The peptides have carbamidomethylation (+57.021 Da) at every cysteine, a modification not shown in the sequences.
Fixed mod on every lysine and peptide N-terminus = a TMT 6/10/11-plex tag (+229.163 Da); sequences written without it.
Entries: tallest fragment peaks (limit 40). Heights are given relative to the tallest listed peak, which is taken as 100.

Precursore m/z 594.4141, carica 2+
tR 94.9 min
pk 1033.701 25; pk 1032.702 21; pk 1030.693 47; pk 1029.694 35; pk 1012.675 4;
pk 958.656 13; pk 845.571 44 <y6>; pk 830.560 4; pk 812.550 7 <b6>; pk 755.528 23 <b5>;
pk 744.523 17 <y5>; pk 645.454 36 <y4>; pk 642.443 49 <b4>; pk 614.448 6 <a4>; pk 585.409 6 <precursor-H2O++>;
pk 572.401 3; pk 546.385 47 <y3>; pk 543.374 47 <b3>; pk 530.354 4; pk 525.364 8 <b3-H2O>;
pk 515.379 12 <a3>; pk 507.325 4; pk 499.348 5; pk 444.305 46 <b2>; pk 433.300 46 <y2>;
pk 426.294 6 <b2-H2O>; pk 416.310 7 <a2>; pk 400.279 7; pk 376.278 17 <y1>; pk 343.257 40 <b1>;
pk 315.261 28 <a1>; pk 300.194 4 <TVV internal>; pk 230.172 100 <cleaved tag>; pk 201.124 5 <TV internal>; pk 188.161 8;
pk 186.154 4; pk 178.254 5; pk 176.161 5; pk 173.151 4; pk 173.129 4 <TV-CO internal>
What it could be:
1. LTVVLGK (confidence 0.99)
Mods: only the fixed ones
Theoretical neutral mass: 1186.8055 Da
Precursor error: +6.9 ppm
Matched intensity: 75%
Backbone bonds with an ion: 6 of 6
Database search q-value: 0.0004
Organism: Desulfitobacterium hafniense
Neutral mass: 1186.814 Da

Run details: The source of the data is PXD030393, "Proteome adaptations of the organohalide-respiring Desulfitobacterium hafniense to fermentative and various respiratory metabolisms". The sample under study is from Desulfitobacterium hafniense DCB-2. The enzyme used for digestion was trypsin. Note that the data were acquired on Orbitrap Fusion Lumos with HCD fragmentation.